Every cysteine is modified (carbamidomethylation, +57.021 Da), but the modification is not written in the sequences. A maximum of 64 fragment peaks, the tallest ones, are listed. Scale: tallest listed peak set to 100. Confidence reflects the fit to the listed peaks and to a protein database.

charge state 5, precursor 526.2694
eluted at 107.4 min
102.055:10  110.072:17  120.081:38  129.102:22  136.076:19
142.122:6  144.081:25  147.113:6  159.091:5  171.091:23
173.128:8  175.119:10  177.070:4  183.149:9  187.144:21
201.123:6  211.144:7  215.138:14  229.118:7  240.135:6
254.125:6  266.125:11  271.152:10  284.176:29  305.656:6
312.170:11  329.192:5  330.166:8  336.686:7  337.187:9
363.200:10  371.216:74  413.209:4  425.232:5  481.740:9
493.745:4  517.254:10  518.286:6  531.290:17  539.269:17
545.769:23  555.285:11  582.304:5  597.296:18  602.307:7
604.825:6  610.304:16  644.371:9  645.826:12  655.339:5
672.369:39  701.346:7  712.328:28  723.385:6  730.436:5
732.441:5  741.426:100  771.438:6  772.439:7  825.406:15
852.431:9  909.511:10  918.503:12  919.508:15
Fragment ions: 175.119 [y1 +R] | 363.200 [y3 +ST] | 597.296 [y5 +AY] | 712.328 [y6 +N(+0.98)] | 825.406 [y7 +L] | 413.209 [y7²⁺] | 481.740 [y8²⁺ +H] | 517.254 [y9²⁺ +A] | 545.769 [y10²⁺ +G] | 602.307 [y11²⁺ +I] | 645.826 [y12²⁺ +S] | 271.152 [b2 +NR] | 425.232 [b4 +PG] | 539.269 [b5 +N] | 610.304 [b6 +A] | 305.656 [b6²⁺] | 723.385 [b7 +L] | 852.431 [b8 +E] | 555.285 [b10²⁺ +KE] | 604.825 [b11²⁺ +V] | 701.346 [b20³⁺] | 254.125 [b2-NH3] | 266.125 [int GAH] | 330.166 [int ESI] | 102.055 [imm. E] | 110.072 [imm. H] | 136.076 [imm. Y]
Ranked matches:
1) NRPGNALEKEVESIGAHLN(+0.98)AYSTR | 0.99
PTMs: deamidation on N19; Molecular formula: C111H179N35O39; Cleavages seen: 19 of 23; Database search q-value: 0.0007; From protein: Cytochrome b-c1 complex subunit 1, mitochondrial (Uqcrc1, Q9CZ13); Residues: 103-126; Measured neutral mass: 2626.311 Da

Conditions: The sample was sourced from Mus musculus. Digested with trypsin.